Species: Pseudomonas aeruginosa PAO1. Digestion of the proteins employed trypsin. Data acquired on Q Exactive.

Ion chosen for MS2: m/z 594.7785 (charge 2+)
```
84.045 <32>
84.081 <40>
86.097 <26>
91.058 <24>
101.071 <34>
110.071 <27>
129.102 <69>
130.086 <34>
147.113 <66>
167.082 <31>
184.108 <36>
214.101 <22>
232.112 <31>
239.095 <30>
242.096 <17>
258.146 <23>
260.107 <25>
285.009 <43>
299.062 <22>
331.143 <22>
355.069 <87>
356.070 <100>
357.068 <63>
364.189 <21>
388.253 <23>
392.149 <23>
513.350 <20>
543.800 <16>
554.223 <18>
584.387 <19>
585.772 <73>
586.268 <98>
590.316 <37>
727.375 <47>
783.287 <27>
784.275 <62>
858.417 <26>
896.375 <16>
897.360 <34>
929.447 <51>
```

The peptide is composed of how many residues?
The peptide has 10 residues.

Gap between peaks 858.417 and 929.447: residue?
The match is alanine (A): gap 71.030, residue mass 71.037.

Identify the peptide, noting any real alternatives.
  QMAMHSDLQK | 0.99

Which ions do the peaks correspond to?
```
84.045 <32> immonium Q-17
84.081 <40> immonium K-17
86.097 <26> immonium L/I
91.058 <24> ?
101.071 <34> a1
110.071 <27> immonium H
129.102 <69> y1-18
130.086 <34> y1-17
147.113 <66> y1
167.082 <31> ?
184.108 <36> ?
214.101 <22> ?
232.112 <31> a2
239.095 <30> ?
242.096 <17> b2-18
258.146 <23> y2-17
260.107 <25> b2
285.009 <43> ?
299.062 <22> ?
331.143 <22> b3
355.069 <87> ?
356.070 <100> ?
357.068 <63> ?
364.189 <21> y6^2
388.253 <23> y3
392.149 <23> b7-18^2
513.350 <20> ?
543.800 <16> ?
554.223 <18> ?
584.387 <19> ?
585.772 <73> precursor-18^2
586.268 <98> precursor-17^2
590.316 <37> y5
727.375 <47> y6
783.287 <27> b7-18
784.275 <62> b7-17
858.417 <26> y7
896.375 <16> b8-18
897.360 <34> b8-17
929.447 <51> y8
```